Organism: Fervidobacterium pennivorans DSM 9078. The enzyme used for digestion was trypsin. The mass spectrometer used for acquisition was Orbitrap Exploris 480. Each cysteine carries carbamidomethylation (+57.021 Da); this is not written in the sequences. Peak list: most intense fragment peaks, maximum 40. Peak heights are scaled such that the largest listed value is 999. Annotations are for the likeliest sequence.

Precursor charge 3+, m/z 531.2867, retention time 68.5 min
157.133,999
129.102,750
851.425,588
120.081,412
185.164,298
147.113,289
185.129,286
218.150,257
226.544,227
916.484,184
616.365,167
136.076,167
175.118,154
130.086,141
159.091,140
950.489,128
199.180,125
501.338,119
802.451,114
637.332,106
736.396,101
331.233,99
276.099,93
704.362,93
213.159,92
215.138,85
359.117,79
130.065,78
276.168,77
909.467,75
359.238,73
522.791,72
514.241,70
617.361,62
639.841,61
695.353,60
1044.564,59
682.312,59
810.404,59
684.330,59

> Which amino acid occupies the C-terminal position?
K (lysine).

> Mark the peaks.
120.081	F immonium
129.102	y1-H2O
130.086	y1-NH3
147.113	y1
157.133	a2
159.091	W immonium
185.129	b2
218.150	y2
276.168	int(FK)
331.233	y3
501.338	y5
522.791	y9(2+)
616.365	y6
639.841	y11(2+)
695.353	y12-H2O(2+)
704.362	y12(2+)
802.451	y7
916.484	y8
1044.564	y9

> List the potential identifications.
ALESFKNWN(+0.98)GILAK
Match confidence: near certain

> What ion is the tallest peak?
m/z 157.133, ion a2, the first 2 residues (AL), charge 1+, minus CO.

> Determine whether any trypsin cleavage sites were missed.
The number of missed sites is 1: after K6.